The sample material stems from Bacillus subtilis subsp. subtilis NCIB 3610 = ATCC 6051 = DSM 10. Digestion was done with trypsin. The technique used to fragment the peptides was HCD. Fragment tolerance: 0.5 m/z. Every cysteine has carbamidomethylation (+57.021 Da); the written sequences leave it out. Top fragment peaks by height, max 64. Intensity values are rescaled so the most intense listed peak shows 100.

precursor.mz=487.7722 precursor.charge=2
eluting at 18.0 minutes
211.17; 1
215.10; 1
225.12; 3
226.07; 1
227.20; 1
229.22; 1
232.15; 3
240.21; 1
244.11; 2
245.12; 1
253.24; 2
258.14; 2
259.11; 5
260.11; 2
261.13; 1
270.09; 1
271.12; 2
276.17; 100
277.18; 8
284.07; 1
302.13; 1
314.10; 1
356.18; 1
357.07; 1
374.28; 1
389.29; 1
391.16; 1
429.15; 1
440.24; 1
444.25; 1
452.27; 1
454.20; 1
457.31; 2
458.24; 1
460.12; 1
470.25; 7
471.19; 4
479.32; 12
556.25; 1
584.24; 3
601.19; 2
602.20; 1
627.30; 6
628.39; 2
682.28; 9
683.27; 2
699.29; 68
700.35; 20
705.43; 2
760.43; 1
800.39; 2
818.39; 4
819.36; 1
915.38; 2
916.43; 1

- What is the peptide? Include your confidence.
  RISNLDTR
ID confidence: 99%
Close rivals: none in contention

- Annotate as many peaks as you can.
  y2+ = 276.17 | b6+ = 699.29 | b6+ isotope = 700.35 | b6-NH3+ = 682.28 | y2-NH3+ = 259.11 | b4+ = 471.19 | y7+ = 818.39 | b5+ = 584.24 | y6+ = 705.43 | y5-NH3+ = 601.19 | b6-NH3+ isotope = 683.27 | y7+ isotope = 819.36